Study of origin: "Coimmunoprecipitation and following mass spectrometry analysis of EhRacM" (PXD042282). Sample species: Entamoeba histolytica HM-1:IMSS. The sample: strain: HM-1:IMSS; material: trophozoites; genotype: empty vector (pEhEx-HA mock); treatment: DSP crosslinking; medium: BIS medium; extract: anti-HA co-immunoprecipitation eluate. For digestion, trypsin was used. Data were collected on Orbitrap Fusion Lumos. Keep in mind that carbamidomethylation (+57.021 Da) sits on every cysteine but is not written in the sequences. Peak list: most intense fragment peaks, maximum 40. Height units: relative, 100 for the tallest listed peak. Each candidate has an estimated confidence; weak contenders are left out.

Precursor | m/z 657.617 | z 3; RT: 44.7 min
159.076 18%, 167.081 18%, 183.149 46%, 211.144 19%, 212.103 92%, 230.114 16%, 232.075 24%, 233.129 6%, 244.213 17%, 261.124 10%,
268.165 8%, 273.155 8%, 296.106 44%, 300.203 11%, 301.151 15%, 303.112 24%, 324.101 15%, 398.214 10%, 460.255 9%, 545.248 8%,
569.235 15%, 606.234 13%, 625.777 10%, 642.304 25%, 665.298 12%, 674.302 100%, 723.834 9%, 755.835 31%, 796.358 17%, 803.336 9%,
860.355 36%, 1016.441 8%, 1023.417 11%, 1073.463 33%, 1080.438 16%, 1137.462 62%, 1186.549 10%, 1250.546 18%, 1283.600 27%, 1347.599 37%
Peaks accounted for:
| m/z | ion |
|---|---|
| 398.214 | y4 |
| 545.248 | y5 |
| 803.336 | y7 |
| 860.355 | y8 |
| 1023.417 | y9 |
| 1080.438 | y10 |
| 1137.462 | y11 |
| 569.235 | y11^2 |
| 1250.546 | y12 |
| 625.777 | y12^2 |
| 1347.599 | y13 |
| 755.835 | y14^2 |
| 159.076 | b2 |
| 230.114 | b3 |
| 301.151 | b4 |
| 796.358 | y8-CH4SO |
| 1016.441 | y10-CH4SO |
| 1073.463 | y11-CH4SO |
| 1186.549 | y12-CH4SO |
| 1283.600 | y13-CH4SO |
| 665.298 | y13-H2O^2 |
| 723.834 | y14-CH4SO^2 |
| 212.103 | b3-H2O |
| 606.234 | b6-H2O |
| 273.155 | a4 |
| 183.149 | internal PL-CO |
| 211.144 | internal PL |
| 232.075 | internal AC |
| 233.129 | internal YP-CO |
| 261.124 | internal YP |
| 268.165 | internal PLG |
| 296.106 | internal CY-CO |
| 303.112 | internal AAC |
| 324.101 | internal CY |
Proposed sequence: GTAACYPLGGYGEEM[Oxidation]GGHK, 0.99
PTMs: oxidation on M15 | Molecular formula: C83H123N23O29S2 | Calculated monoisotopic mass: 1969.8298 Da | Share of listed intensity explained: 80% | Protein match: Malate dehydrogenase, putative (EHI_092450, C4LV07) | Residues: 228-246 | Species: Entamoeba histolytica | Stretches of unproven order: G1-T2, G16-K19